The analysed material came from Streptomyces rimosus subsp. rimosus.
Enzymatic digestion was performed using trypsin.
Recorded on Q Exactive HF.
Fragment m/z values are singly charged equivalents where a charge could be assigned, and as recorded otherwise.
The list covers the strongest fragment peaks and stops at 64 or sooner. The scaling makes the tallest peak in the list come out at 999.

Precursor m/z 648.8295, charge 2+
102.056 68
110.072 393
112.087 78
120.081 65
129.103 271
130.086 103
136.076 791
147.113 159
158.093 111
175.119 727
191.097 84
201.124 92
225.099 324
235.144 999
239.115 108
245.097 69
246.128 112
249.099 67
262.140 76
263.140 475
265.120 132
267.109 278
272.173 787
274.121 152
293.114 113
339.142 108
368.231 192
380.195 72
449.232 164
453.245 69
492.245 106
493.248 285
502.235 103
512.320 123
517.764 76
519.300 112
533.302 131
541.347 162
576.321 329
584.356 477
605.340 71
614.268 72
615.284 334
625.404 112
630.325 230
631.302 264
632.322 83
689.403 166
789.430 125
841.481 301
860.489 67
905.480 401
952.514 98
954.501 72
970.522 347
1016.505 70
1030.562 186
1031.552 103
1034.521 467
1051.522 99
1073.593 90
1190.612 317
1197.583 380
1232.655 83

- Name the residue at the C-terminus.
  K = lysine.

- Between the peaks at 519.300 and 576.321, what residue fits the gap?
  The peaks are 57.021 apart, matching glycine (G) with residue mass 57.021.

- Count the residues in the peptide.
  11 residues.

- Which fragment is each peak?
  - 147.113: y(1) +K
- 519.300: y(4) +PM[Oxidation]K
- 576.321: y(5) +G
- 689.403: y(6) +L
- 905.480: y(8) +SE
- 453.245: y(8)++
- 1034.521: y(9) +E
- 517.764: y(9)++
- 1197.583: y(10) +Y
- 263.140: b(2) +VY
- 129.103: y(1)-H2O
- 130.086: y(1)-NH3
- 512.320: y(5)-CH4SO
- 625.404: y(6)-CH4SO
- 841.481: y(8)-CH4SO
- 970.522: y(9)-CH4SO
- 1016.505: y(9)-H2O
- 235.144: a(2)
- 102.056: immonium E
- 136.076: immonium Y

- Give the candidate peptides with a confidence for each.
  VYESELGPM[Oxidation]KK
Certainty: very high, 99%

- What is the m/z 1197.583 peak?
  The peak at m/z 1197.583 is the ion y(10), which here means the last 10 residues (YESELGPMKK), charge 1+.